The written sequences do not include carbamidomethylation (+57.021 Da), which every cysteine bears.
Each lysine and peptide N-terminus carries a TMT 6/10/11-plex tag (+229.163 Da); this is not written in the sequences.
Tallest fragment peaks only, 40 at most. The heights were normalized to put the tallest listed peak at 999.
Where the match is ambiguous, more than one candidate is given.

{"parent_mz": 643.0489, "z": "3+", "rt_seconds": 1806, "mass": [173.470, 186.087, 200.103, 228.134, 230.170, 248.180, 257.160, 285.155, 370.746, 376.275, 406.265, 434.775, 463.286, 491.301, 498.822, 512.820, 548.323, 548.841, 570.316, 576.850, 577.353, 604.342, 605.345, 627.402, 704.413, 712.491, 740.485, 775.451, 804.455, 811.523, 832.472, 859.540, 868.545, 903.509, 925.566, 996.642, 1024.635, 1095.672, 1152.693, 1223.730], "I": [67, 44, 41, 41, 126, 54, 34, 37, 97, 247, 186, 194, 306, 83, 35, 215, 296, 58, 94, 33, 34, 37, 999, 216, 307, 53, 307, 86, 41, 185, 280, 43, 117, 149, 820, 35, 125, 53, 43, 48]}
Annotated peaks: y1 +K (376.275), y2 +N(+0.98) (491.301), y3 +G (548.323), y4 +G (605.345), y5 +V (704.413), y6 +A (775.451), y7 +G (832.472), y8 +A (903.509), b5 (627.402), b6 +I (740.485), b7 +A (811.523), b8 +G (868.545), b9 +G (925.566), b10 +V (1024.635), b11 +A (1095.672), b12 +G (1152.693), b13 +A (1223.730), a6 (712.491), a10 (996.642), AGG internal (186.087), AGA internal (200.103), LGG internal (228.134), AGGV internal (285.155), whole tag (230.170)
Candidates, best first: {"GILGGIAGGVAGAVGGN(+0.98)K": "firm"}
PTMs: deamidation on N17
Explained intensity: 76%
Bond coverage: 13 of 17
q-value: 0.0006
Protein match: LysM domain-containing protein (CTHT_0025200, G0S5W8)
Residues: 45-62
Organism: Chaetomium thermophilum
Neutral mass: 1926.125 Da
Order not fixed by the main ion series: G1-G5

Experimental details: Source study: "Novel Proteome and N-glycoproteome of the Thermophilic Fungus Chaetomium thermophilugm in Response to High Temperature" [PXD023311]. Source species: Thermochaetoides thermophila. The digest was prepared with trypsin. Fragment spectra were generated by HCD and measured on Q Exactive Plus.